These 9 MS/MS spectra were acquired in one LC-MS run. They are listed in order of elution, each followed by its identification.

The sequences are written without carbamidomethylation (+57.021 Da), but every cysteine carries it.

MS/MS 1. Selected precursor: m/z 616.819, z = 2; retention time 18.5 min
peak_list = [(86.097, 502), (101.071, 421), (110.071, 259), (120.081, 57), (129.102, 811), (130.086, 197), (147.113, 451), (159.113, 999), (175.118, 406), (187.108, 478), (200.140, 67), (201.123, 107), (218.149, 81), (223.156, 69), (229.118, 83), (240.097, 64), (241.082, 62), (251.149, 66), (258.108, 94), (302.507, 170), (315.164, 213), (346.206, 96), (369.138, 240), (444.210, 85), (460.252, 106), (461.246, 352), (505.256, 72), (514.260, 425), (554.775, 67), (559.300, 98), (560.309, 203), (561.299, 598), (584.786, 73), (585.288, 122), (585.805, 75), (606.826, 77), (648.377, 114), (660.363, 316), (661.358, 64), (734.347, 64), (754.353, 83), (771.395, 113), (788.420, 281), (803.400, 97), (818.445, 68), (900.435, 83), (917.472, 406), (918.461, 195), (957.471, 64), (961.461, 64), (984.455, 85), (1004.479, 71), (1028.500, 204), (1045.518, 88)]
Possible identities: {"SVQEQVTNAQK isolated at M+1": "very strong"}
Mods: none | Explained intensity: 62% | Order taken from the database: S1-V2
Peaks accounted for: 159.113 (a2+) | 129.102 (y1-H2O+) | 561.299 (y5+) | 187.108 (b2+) | 147.113 (y1+) | 514.260 (y9-H2O++) | 101.071 (imm. Q) | 917.472 (y8+) | 660.363 (y6+) | 788.420 (y7+) | 315.164 (b3+) | 1028.500 (y9-NH3+) | 130.086 (y1-NH3+) | 771.395 (y7-NH3+) | 201.123 (internal-VT) | 460.252 (y4+) | 346.206 (y3+) | 258.108 (internal-QE) | 1045.518 (y9+) | 444.210 (b4+) | 900.435 (y8-NH3+) | 957.471 (b9+) | 240.097 (internal-QE-H2O)

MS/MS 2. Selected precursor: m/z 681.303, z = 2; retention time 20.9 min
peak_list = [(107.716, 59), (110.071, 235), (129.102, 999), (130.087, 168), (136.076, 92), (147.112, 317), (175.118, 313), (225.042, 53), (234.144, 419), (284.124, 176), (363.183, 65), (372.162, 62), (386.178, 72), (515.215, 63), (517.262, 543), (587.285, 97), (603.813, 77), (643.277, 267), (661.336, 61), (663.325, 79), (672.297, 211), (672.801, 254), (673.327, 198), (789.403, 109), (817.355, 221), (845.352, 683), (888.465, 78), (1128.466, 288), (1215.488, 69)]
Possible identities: {"RNDEQW[Oxidation]PGESK": "strong"}
Mods: oxidation on W6 | Explained intensity: 76% | Order taken from the database: R1-D3, P7-G8
Peaks accounted for: 129.102 (y1-H2O+) | 845.352 (b6+) | 517.262 (y5+) | 234.144 (y2+) | 147.112 (y1+) | 1128.466 (b9+) | 643.277 (b5+) | 672.801 (parent-NH3++) | 817.355 (a6+) | 672.297 (parent-H2O++) | 284.124 (internal-PGE) | 130.087 (y1-NH3+) | 386.178 (b3+) | 1215.488 (b10+) | 363.183 (y3+) | 515.215 (b4+)

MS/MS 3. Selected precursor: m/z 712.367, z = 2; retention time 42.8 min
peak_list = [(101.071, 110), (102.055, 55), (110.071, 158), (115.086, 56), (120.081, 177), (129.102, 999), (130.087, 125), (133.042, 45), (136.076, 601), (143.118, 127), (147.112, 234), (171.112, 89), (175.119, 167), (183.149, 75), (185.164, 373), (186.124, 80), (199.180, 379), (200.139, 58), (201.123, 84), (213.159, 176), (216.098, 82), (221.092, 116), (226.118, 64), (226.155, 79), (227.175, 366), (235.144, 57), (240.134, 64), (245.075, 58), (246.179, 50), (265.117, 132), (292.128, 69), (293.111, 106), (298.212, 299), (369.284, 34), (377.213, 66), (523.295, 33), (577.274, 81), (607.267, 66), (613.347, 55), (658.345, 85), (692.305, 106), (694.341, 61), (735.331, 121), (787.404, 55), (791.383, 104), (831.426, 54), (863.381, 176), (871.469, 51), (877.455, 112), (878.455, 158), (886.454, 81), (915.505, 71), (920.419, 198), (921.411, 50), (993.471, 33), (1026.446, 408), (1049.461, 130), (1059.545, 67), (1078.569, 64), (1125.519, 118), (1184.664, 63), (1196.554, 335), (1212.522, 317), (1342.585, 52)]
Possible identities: {"LIAVYQQDDTTR isolated at M+1": "very strong"}
Mods: none | Explained intensity: 35% | Order taken from the database: none
Peaks accounted for: 136.076 (imm. Y) | 1026.446 (y8+) | 199.180 (a2+) | 227.175 (b2+) | 1196.554 (y10+) | 298.212 (b3+) | 863.381 (y7+) | 175.119 (y1+) | 735.331 (y6+) | 1125.519 (y9+) | 101.071 (imm. Q) | 377.213 (y3+) | 607.267 (y5+)

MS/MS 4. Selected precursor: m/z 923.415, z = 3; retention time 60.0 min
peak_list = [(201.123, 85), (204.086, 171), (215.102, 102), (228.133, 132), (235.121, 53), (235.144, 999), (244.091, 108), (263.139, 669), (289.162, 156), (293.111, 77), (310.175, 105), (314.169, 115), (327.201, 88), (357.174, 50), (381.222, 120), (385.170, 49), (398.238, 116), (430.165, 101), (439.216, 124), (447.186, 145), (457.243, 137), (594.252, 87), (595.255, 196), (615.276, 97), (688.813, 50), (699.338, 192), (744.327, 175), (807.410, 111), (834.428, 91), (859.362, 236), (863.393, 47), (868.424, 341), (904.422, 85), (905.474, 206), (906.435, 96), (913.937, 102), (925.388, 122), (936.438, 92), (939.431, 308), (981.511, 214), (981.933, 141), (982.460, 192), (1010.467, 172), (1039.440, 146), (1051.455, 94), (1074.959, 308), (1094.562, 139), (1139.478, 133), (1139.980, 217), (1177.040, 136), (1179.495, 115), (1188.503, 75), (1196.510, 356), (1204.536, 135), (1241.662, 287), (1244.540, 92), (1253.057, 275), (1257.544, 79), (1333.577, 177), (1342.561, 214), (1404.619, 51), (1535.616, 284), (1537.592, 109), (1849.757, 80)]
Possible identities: {"YVINEADINSIGSCKEDCPYYEK isolated at M+1": "very strong"}
Mods: only the fixed ones | Explained intensity: 43% | Order taken from the database: Y1-V2, N9-I11, G12-D17, P19-Y20, Y21-K23
Peaks accounted for: 235.144 (a2+) | 263.139 (b2+) | 1196.510 (y20++) | 1074.959 (y18++) | 1535.616 (y12+) | 1253.057 (y21++) | 859.362 (y6+) | 1139.980 (y19++ 13C) | 699.338 (y5+) | 1039.440 (y17++) | 981.933 (y16++) | 1139.478 (y19++) | 439.216 (y3+) | 925.388 (y15++) | 1244.540 (y21-NH3++) | 327.201 (internal-VIN) | 1849.757 (y15+) | 357.174 (internal-INE)

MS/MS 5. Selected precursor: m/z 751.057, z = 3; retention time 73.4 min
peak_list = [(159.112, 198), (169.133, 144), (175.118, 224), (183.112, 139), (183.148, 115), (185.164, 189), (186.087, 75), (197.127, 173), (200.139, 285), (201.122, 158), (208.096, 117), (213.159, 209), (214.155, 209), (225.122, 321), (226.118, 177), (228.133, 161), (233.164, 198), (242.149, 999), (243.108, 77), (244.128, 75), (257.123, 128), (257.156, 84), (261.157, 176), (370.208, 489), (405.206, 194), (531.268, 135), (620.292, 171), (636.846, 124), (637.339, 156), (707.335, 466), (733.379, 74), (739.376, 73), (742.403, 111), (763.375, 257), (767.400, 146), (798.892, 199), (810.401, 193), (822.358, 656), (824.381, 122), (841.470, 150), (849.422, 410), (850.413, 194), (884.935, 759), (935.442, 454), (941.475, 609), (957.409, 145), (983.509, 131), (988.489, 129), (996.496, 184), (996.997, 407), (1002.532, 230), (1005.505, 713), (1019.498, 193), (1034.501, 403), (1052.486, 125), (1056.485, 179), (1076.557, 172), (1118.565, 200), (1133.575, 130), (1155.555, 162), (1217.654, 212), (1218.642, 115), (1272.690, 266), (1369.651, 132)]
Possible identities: {"LQQLATAGVDVVVLDSSQGNSK with a sodium ion in place of a proton (+21.982 Da); the site is not settled": "strong"}
Peaks accounted for: 242.149 (b2+) | 884.935 (y18++) | 1005.505 (y20++) | 822.358 (y8+) | 941.475 (y19++) | 370.208 (b3+) | 707.335 (y7+) | 935.442 (y9+) | 849.422 (y17++) | 996.997 (y20-NH3++) | 1034.501 (y10+) | 225.122 (b2-NH3+) | 763.375 (y15++) | 1217.654 (b12+) | 213.159 (internal-VL) | 214.155 (a2+) | 1118.565 (b11+) | 798.892 (y16++) | 405.206 (y4+) | 1019.498 (b10+) | 185.164 (internal-VL-CO) | 996.496 (y20-H2O++) | 226.118 (internal-ATA-H2O) | 620.292 (y6+) | 228.133 (internal-AGV) | 1369.651 (y13+) | 1133.575 (y11+) | 257.123 (internal-QQ) | 244.128 (internal-ATA) | 186.087 (internal-QG)

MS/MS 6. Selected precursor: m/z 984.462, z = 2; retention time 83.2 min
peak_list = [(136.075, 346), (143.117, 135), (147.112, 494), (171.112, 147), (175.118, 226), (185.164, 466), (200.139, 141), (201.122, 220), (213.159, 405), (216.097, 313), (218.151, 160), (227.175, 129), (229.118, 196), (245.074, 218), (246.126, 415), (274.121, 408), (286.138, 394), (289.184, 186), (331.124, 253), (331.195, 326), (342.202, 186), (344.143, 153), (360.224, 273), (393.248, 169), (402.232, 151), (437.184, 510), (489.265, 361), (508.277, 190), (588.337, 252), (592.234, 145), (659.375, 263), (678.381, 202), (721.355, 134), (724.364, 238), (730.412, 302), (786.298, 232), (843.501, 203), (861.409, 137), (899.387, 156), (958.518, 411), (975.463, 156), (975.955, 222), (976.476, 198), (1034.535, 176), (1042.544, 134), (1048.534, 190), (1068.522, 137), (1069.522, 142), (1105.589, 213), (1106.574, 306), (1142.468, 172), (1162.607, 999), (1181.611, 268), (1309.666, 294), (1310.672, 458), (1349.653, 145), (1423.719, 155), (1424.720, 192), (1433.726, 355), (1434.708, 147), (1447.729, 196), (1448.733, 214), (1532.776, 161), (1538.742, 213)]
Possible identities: {"DEFQHELNEFGIDFVK isolated at M+1": "very strong"}
Mods: none | Explained intensity: 25% | Order taken from the database: D1-E2, F3-Q4, N8-E9, G11-I12, F14-V15
Peaks accounted for: 147.112 (y1+) | 1310.672 (y11+) | 286.138 (internal-GID) | 1181.611 (y10+) | 724.364 (y12++) | 786.298 (b6+) | 245.074 (b2+) | 1448.733 (y12+ 13C) | 678.381 (y6+) | 1447.729 (y12+) | 508.277 (y4+) | 1142.468 (b9+) | 393.248 (y3+) | 975.463 (parent-NH3++) | 899.387 (b7+) | 1069.522 (y9+ 13C) | 1068.522 (y9+)

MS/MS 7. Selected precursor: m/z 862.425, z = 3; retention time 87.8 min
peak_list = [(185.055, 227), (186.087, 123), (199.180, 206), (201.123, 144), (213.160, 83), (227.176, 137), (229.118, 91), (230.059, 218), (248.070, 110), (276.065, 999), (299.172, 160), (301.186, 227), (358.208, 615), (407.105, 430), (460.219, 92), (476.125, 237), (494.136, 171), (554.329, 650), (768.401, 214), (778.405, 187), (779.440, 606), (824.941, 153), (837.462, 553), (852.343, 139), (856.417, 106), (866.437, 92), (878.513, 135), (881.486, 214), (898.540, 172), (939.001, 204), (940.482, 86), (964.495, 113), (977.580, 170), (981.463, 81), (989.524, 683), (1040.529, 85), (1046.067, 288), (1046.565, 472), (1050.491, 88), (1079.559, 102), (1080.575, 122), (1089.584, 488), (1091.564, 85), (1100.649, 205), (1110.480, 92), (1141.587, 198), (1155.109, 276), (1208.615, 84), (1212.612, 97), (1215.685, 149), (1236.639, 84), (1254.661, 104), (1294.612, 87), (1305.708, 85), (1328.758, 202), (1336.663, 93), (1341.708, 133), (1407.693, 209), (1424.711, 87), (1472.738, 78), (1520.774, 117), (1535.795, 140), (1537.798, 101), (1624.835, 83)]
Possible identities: {"CDMSLTDLLGELQRDPWPVGPGK isolated at M+1": "very strong"}
Mods: only the fixed ones | Explained intensity: 62% | Order taken from the database: G10-L12, Q13-D15, P16-W17, P18-V19, P21-K23
Peaks accounted for: 276.065 (b2+) | 989.524 (y18++) | 554.329 (y6+) | 358.208 (y4+) | 837.462 (y8+) | 1089.584 (y20++) | 1046.565 (y19++ 13C) | 407.105 (b3+) | 1046.067 (y19++) | 1155.109 (y21++) | 476.125 (b4-H2O+) | 301.186 (y3+) | 768.401 (y14++) | 881.486 (y16++) | 199.180 (internal-LL-CO) | 939.001 (y17++) | 494.136 (b4+) | 824.941 (y15++) | 201.123 (internal-SL) | 1535.795 (y14+) | 227.176 (internal-LL) | 1080.575 (y20-H2O++) | 248.070 (a2+) | 856.417 (parent-NH3+++) | 1212.612 (y22++) | 229.118 (internal-DL) | 1091.564 (y10-NH3+) | 1236.639 (y11+)

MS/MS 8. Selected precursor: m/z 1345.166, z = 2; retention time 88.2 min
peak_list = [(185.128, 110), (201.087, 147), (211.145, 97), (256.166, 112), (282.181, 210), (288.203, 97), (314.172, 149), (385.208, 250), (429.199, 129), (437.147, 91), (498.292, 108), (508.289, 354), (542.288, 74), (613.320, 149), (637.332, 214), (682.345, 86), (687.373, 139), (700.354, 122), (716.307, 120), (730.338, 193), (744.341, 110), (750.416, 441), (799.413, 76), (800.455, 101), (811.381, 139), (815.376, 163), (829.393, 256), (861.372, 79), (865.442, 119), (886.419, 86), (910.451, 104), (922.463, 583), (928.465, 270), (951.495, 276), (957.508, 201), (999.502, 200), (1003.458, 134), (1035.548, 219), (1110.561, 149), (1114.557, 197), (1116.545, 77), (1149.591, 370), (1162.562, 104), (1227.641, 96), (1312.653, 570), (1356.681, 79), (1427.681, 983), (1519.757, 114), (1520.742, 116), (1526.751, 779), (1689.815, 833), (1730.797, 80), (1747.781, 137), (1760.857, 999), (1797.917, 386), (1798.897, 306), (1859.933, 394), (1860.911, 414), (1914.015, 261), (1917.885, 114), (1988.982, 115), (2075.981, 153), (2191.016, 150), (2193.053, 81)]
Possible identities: {"ALAELDSEVAYVDYNIGDIEGYIR isolated at M+1": "very strong"}
Mods: none | Explained intensity: 67% | Order taken from the database: A1-L2, G21-Y22, I23-R24
Peaks accounted for: 1760.857 (y15+) | 1427.681 (y12+) | 1689.815 (y14+) | 1526.751 (y13+) | 922.463 (y8+) | 1312.653 (y11+) | 750.416 (y6+) | 1859.933 (y16+) | 1149.591 (y10+) | 508.289 (y4+) | 928.465 (b9+) | 829.393 (b8+) | 385.208 (b4+) | 1035.548 (y9+) | 637.332 (y5+) | 999.502 (b10+) | 2075.981 (y18+) | 2191.016 (y19+) | 314.172 (internal-LAE) | 613.320 (b6+) | 201.087 (internal-AE) | 811.381 (b8-H2O+) | 429.199 (internal-AELD) | 700.354 (b7+) | 865.442 (y7+) | 256.166 (b3+) | 185.128 (b2+) | 498.292 (b5+) | 1162.562 (b11+) | 910.451 (b9-H2O+) | 288.203 (y2+) | 682.345 (b7-H2O+)

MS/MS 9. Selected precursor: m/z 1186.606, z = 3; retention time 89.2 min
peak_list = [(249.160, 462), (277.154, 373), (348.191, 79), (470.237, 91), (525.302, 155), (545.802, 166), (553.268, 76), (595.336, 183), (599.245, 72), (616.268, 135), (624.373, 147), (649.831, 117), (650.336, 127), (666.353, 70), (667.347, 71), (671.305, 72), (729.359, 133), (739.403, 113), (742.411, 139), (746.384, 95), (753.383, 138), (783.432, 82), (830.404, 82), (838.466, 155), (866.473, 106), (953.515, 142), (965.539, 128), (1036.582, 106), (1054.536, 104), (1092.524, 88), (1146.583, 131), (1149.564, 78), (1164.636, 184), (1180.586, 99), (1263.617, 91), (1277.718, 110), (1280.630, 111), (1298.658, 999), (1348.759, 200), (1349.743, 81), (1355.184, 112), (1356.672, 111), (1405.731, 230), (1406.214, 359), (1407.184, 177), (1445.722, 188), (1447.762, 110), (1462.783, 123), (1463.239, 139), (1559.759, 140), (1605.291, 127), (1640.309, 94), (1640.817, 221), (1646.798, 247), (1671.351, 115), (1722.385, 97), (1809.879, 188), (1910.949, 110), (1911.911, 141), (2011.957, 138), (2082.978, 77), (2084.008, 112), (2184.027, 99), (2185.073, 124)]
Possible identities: {"YLAGNNLTIADLLTATTYSNFPFTDVDVSKYK isolated at M+2": "very strong"}
Mods: none | Explained intensity: 56% | Order taken from the database: Y1-L2, G4-L7, I9-D11, P22-F23, T24-D25, S29-K32
Peaks accounted for: 1298.658 (y11+) | 249.160 (a2+) | 277.154 (b2+) | 1646.798 (y14+) | 1405.731 (y25++) | 1640.817 (y30++ 13C) | 1445.722 (y12+) | 1809.879 (y15+) | 838.466 (y7+) | 525.302 (y4+) | 624.373 (y5+) | 1559.759 (y13+) | 2011.957 (y17+) | 616.268 (b6-NH3+) | 729.359 (b7-NH3+) | 1146.583 (b11+) | 650.336 (y11++ 13C) | 649.831 (y11++) | 739.403 (y6+) | 1355.184 (y24++) | 1280.630 (y11-H2O+) | 1910.949 (y16+) | 1054.536 (y9+) | 2184.027 (y19+) | 746.384 (b7+) | 1640.309 (y30++) | 1092.524 (y19++) | 830.404 (b8-NH3+) | 348.191 (b3+) | 2082.978 (y18+)

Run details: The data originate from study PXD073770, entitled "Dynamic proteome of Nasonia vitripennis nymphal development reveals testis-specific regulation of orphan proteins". Sample source (organism): Nasonia vitripennis. Proteolysis was carried out with trypsin. The instrument in this experiment was Q Exactive HF.